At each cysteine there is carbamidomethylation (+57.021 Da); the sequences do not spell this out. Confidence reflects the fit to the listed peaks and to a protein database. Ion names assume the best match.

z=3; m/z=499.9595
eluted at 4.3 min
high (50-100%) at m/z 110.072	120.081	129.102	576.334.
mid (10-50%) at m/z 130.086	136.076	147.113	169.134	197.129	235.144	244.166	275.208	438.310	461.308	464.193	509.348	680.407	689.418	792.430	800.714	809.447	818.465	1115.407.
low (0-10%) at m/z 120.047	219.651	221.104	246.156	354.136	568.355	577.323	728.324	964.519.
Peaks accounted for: 147.11 -> y1, 275.21 -> y2, 461.31 -> y4, 576.33 -> y5, 689.42 -> y6, 818.47 -> y7, 438.31 -> b4, 509.35 -> b5, 680.41 -> b7, 809.45 -> b8, 129.10 -> y1-H2O, 130.09 -> y1-NH3, 792.43 -> b8-NH3, 169.13 -> int PV-CO, 197.13 -> int PV
Candidates:
1) KPVIANGEIDSVKK (prob. 99%)
Chemical formula: C66H116N18O21; Calculated mass: 1496.8562 Da; Precursor error: +0.3 ppm; Intensity explained: 60%; Backbone bonds with an ion: 8 of 13; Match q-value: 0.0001; Source protein: Probable tRNA-dihydrouridine synthase (dus, O25427); Residues: 193-206; Precursor neutral mass: 1496.857 Da; Residues the ladder does not order: K1-I4, N6-G7, S11-V12

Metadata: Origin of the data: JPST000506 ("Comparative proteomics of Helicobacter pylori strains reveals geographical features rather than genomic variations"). Experimental condition: organism: Helicobacter pylori. The proteins had been digested by trypsin.